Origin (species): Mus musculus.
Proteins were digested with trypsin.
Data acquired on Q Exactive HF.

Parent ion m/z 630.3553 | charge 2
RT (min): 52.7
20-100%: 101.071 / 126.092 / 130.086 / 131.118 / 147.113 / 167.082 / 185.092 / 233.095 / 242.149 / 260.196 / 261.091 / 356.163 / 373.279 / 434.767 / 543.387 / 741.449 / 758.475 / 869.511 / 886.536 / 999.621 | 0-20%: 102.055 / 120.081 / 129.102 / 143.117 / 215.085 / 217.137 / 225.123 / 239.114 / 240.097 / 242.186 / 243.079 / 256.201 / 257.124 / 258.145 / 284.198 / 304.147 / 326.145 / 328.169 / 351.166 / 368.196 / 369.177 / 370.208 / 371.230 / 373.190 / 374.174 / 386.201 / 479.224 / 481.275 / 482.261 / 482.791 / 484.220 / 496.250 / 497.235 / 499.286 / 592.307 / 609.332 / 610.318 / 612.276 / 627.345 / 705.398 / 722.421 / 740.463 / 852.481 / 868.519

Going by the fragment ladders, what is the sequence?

Taking the precursor at m/z 630.3553 with its charge of 2+, we get a neutral mass of 1258.696 Da.

From a start of water plus a proton (19.018), the y ions read from the C-terminal end:
y1 147.113: +128.095 = K
y2 260.196: +113.083 = L/I
y3 373.279: +113.083 = L/I
y(n) 543.387: +170.108 = maybe A + V, or G + L/I; order not shown
y(n) 758.475: +215.088 = maybe N + T, or Q + S; order not shown
y(n) 886.536: +128.061 = Q
y(n) 999.621: +113.085 = L/I
Gap between the last y ion and the whole peptide (MH+): 260.08 = maybe E + M; order not shown

Take a proton (1.007) as the start and read the b series from the N-terminus:
b2 261.091: +260.084 = maybe E + M; order not shown
b3 374.174: +113.083 = L/I

That gives <260.084>LQ<215.088><170.108>LLK; these steps do not settle the rest. Read L as L or I.

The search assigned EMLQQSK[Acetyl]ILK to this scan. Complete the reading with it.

260.084 Da is EM, whose residues add up to 260.083.
215.088 Da is QS, whose residues add up to 215.091.
170.108 Da is K[Acetyl], whose residues add up to 170.106.
Its calculated mass is 1258.696 Da, and the precursor gives 1258.696.

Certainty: confident, 99%
Assigned peaks:
147.113,y1 +K
260.196,y2 +L
373.279,y3 +I
543.387,y4 +K[Acetyl]
758.475,y6 +QS
886.536,y7 +Q
999.621,y8 +L
261.091,b2 +EM
374.174,b3 +L
129.102,y1-H2O
130.086,y1-NH3
242.186,y2-H2O
740.463,y6-H2O
741.449,y6-NH3
371.230,y6-NH3++
868.519,y7-H2O
869.511,y7-NH3
434.767,y7-H2O++
243.079,b2-H2O
356.163,b3-H2O
484.220,b4-H2O
612.276,b5-H2O
102.055,a1
233.095,a2
242.149,internal LQ
256.201,internal K[Acetyl]I-CO
257.124,internal QQ
258.145,internal SK[Acetyl]
284.198,internal K[Acetyl]I
368.196,internal QSK[Acetyl]-H2O
370.208,internal LQQ
373.190,internal MLQ
386.201,internal QSK[Acetyl]
499.286,internal QSK[Acetyl]I
101.071,Imm-Q
126.092,Imm-K(ac)-NH3
143.117,Imm-K(ac)